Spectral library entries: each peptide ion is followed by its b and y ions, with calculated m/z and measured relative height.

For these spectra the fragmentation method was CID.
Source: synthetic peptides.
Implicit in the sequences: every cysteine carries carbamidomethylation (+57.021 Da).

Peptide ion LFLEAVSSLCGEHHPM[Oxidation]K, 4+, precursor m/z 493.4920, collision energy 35
x=261.16 y=90 = b2
x=374.24 y=10 = b3
x=404.51 y=20 = y10+++
x=426.20 y=10 = y7++
x=433.53 y=140 = y11+++
x=466.55 y=30 = y12+++
x=506.21 y=60 = y8++
x=527.59 y=80 = b14+++
x=533.24 y=20 = y14+++
x=562.75 y=60 = y9++
x=570.94 y=1000 = y15+++
x=574.32 y=80 = b5
x=606.27 y=100 = y10++
x=619.96 y=150 = y16+++
x=649.78 y=360 = y11++
x=673.39 y=30 = b6
x=699.32 y=40 = y12++
x=734.84 y=190 = y13++
x=799.36 y=50 = y14++

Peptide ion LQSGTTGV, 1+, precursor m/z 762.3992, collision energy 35
x=242.15 y=30 = b2
x=276.16 y=50 = y3
x=329.18 y=130 = b3
x=377.20 y=30 = y4
x=386.20 y=100 = b4
x=434.22 y=60 = y5
x=487.25 y=160 = b5
x=521.26 y=1000 = y6
x=588.30 y=310 = b6
x=645.32 y=190 = b7
x=649.32 y=40 = y7

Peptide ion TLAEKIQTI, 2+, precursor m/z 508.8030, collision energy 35
x=215.14 y=350 = b2
x=233.15 y=110 = y2
x=286.18 y=60 = b3
x=361.21 y=20 = y3
x=392.73 y=20 = b7++
x=401.74 y=30 = y7++
x=415.22 y=60 = b4
x=443.26 y=130 = b8++
x=458.28 y=20 = y8++
x=474.29 y=20 = y4
x=543.31 y=20 = b5
x=602.39 y=80 = y5
x=656.40 y=50 = b6
x=731.43 y=130 = y6
x=784.46 y=270 = b7
x=802.47 y=1000 = y7
x=885.50 y=80 = b8

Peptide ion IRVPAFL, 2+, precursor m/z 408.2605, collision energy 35
x=132.10 y=240 = y1
x=270.19 y=40 = b2
x=279.17 y=250 = y2
x=342.71 y=490 = b6++
x=350.21 y=20 = y3
x=351.72 y=50 = y6++
x=369.26 y=100 = b3
x=447.26 y=90 = y4
x=537.35 y=320 = b5
x=546.33 y=100 = y5
x=684.42 y=1000 = b6
x=702.43 y=20 = y6

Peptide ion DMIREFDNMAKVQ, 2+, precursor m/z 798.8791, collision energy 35
x=246.14 y=20 = y2
x=374.24 y=40 = y3
x=445.28 y=40 = y4
x=511.22 y=20 = b8++
x=516.26 y=20 = b4
x=576.32 y=40 = y5
x=612.26 y=20 = b10++
x=619.30 y=20 = y10++
x=645.30 y=30 = b5
x=675.85 y=20 = y11++
x=676.31 y=70 = b11++
x=690.36 y=170 = y6
x=725.84 y=1000 = b12++
x=741.37 y=200 = y12++
x=792.37 y=20 = b6
x=907.40 y=310 = b7
x=952.46 y=10 = y8
x=1021.44 y=60 = b8
x=1081.50 y=10 = y9
x=1152.48 y=140 = b9
x=1223.52 y=430 = b10
x=1351.61 y=130 = b11
x=1450.68 y=20 = b12